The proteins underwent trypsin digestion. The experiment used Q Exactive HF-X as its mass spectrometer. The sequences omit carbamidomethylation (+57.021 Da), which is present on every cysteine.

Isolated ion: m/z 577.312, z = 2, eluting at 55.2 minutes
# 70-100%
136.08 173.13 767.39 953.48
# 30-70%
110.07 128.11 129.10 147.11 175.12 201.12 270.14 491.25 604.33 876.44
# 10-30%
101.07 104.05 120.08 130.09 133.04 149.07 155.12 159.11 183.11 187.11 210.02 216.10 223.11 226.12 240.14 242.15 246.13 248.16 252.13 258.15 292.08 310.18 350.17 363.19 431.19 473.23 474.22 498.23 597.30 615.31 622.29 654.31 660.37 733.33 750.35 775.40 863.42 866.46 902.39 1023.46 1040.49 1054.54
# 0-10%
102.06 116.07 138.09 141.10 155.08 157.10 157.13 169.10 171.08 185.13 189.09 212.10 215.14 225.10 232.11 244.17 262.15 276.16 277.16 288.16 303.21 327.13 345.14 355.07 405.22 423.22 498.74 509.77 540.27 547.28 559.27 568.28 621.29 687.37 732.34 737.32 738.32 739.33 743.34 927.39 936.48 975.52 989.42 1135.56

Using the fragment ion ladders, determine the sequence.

From precursor m/z 577.312 and charge 2+, the neutral mass comes to 1152.609 Da.

y-ion ladder, read starting at the C-terminus, from H2O plus a proton (19.018):
y1 147.11: +128.09 = K
y3 363.19: +216.08 = a gap (could be D + T, or E + S, in either order)
y4 491.25: +128.06 = Q
y5 604.33: +113.08 = L/I
y6 767.39: +163.06 = Y
y7 866.46: +99.07 = V
y9 1054.54: +188.08 = a gap (could be G + M, or S + T, in either order)
From the final y ion to the full peptide (MH+): 99.08 = V

The b series is read from the N-terminus and starts from a proton (1.007):
b2 201.12: +200.11 = a gap (could be L/I + S, or T + V, in either order)
b3 288.16: +87.04 = S

Joining the ladders at b 201.12 and y 1054.54: 101.04 = T

Combined: VTSVYLQ[216.08]K. These steps give only the mass of each gap. Each L may be isoleucine.

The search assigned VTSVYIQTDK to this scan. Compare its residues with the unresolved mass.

216.08 = TD (calculated 216.075)
The peptide's calculated mass is 1152.603 Da.

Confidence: 0.90
Labelled peaks: 147.11 [y1], 363.19 [y3], 491.25 [y4], 604.33 [y5], 767.39 [y6], 866.46 [y7], 1054.54 [y9], 201.12 [b2], 288.16 [b3], 129.10 [y1-H2O], 130.09 [y1-NH3], 473.23 [y4-H2O], 474.22 [y4-NH3], 183.11 [b2-H2O], 270.14 [b3-H2O], 173.13 [a2], 327.13 [internal QTD-H2O], 345.14 [internal QTD], 350.17 [internal SVY], 405.22 [internal YIQ], 101.07 [Imm-Q], 136.08 [Imm-Y]
Probable co-eluting peptide: LSGELNTEYK/2 at m/z 577.29, with 258.15 [b3], 310.18 [y2], 540.27 [y4], 654.31 [y5], 1040.49 [y9]